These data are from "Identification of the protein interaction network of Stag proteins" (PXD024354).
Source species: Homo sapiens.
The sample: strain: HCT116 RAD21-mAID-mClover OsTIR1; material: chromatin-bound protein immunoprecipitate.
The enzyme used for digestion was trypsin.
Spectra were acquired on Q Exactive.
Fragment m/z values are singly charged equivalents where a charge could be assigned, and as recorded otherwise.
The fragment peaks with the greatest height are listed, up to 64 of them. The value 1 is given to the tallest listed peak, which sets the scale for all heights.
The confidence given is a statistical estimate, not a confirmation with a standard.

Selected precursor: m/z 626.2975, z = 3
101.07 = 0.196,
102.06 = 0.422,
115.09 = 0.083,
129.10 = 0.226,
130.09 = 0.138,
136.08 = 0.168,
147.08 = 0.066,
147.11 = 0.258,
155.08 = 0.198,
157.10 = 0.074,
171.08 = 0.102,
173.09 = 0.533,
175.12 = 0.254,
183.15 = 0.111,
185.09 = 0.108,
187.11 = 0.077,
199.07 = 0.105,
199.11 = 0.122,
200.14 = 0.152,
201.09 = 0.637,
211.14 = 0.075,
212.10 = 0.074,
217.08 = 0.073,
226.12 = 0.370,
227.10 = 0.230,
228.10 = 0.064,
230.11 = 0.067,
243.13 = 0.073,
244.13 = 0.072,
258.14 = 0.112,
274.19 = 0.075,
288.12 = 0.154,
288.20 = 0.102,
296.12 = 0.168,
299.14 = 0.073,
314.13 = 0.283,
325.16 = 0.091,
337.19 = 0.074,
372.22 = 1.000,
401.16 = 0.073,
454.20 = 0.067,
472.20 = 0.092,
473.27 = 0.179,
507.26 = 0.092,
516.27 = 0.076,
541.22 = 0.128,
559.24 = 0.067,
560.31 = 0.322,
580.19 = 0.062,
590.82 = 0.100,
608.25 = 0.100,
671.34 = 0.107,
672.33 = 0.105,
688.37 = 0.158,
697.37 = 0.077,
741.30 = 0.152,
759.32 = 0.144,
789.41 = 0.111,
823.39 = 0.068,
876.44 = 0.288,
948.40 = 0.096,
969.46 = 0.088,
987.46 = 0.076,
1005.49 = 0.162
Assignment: AESPESSAIESTQSTPQK (confidence 99%)
Elemental formula: C76H125N21O34
Theoretical neutral mass: 1875.8698 Da
Error: +0.5 ppm
Matched intensity: 70%
Bonds covered: 11 of 17
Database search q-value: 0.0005
Source protein: Sister chromatid cohesion protein PDS5 homolog B (PDS5B, Q9NTI5)
Species: Homo sapiens
Precursor neutral mass: 1875.871 Da
Identified fragments:
101.07	immonium Q
102.06	immonium E
129.10	y1-H2O
130.09	y1-NH3
147.11	y1
157.10	internal SP-CO
173.09	a2
185.09	internal SP
199.07	internal ES-H2O
199.11	internal TP
201.09	b2
212.10	internal TQ-H2O
217.08	internal ES
226.12	internal PQ
227.10	internal PE
230.11	internal TQ
243.13	internal IE
258.14	y2-NH3
288.12	b3
296.12	internal ESP-H2O
314.13	internal ESP
372.22	y3
401.16	internal SPES
472.20	internal PESSA
473.27	y4
560.31	y5
671.34	y6-NH3
688.37	y6
741.30	b8-H2O
759.32	b8
789.41	y7
876.44	y8
1005.49	y9